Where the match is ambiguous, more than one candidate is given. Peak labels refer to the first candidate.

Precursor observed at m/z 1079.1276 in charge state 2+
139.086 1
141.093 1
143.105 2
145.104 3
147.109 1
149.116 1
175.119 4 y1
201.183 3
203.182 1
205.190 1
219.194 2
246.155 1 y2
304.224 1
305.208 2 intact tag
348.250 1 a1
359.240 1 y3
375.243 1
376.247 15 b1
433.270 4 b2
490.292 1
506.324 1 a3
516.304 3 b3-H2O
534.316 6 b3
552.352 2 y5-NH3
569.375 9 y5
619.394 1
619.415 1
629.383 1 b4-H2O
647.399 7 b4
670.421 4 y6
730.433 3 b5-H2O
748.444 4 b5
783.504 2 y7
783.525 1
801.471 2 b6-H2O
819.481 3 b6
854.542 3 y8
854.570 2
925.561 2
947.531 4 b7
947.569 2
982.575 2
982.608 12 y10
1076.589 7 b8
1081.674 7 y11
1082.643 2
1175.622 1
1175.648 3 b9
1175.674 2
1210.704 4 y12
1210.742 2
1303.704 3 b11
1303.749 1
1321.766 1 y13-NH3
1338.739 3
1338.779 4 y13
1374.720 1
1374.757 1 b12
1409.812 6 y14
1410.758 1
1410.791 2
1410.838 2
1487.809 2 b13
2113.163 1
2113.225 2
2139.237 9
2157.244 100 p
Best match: (itraq8)-AGTLTAQEVGAALTPLLAR [99%]
Calculated monoisotopic mass: 2156.2472 Da
Error: -3.0 ppm
Matched intensity: 79%
Backbone bonds with an ion: 16 of 18
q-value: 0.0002
Protein's organism: Felis catus
Measured neutral mass: 2156.241 Da
Residues whose order the peaks leave open: G10-A11, P15-L16

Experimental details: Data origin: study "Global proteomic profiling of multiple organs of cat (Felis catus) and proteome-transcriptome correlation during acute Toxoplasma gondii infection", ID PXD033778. This sample is of Felis catus origin. Cleavage enzyme: trypsin. The peptides were measured on TripleTOF 5600.